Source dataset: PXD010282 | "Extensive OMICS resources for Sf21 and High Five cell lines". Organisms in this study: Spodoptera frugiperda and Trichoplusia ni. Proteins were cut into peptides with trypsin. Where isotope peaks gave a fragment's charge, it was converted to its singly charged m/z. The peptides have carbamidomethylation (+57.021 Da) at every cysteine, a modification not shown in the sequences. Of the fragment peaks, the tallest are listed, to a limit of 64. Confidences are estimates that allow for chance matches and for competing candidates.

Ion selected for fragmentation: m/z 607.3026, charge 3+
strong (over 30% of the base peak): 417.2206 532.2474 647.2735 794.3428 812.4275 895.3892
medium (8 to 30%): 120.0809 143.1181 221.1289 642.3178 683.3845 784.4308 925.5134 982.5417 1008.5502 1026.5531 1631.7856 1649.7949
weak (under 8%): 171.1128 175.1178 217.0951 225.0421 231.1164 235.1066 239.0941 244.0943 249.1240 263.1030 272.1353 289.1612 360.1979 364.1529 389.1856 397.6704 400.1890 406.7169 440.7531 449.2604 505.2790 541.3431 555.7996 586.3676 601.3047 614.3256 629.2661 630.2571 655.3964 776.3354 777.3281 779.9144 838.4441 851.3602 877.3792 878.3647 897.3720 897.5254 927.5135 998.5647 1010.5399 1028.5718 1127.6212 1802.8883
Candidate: AVIRENELTFDDGANR
Probability: 0.99
Alternative assignments: none
Modified residues: none | Calculated monoisotopic mass: 1818.8860 Da | Precursor error: -0.0 ppm | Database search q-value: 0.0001 | Measured neutral mass: 1818.886 Da
Fragment ions:
immonium F: 120.0809
a2: 143.1181
b2: 171.1128
y1: 175.1178
internal TF-CO: 221.1289
internal FD-CO: 235.1066
internal EN: 244.0943
internal TF: 249.1240
internal FD: 263.1030
y2-NH3: 272.1353
y2: 289.1612
y3: 360.1979
internal TFD: 364.1529
y7²⁺: 397.6704
y4-NH3: 400.1890
b7²⁺: 406.7169
y4: 417.2206
y5: 532.2474
precursor-H2O³⁺: 601.3047
y6-H2O: 629.2661
y6: 647.2735
b6: 683.3845
y7-H2O: 776.3354
a7: 784.4308
y7: 794.3428
b7: 812.4275
y8-H2O: 877.3792
y8-NH3: 878.3647
y8: 895.3892
b8: 925.5134
a9: 998.5647
b9-H2O: 1008.5502
b9: 1026.5531
y14-H2O: 1631.7856
y14: 1649.7949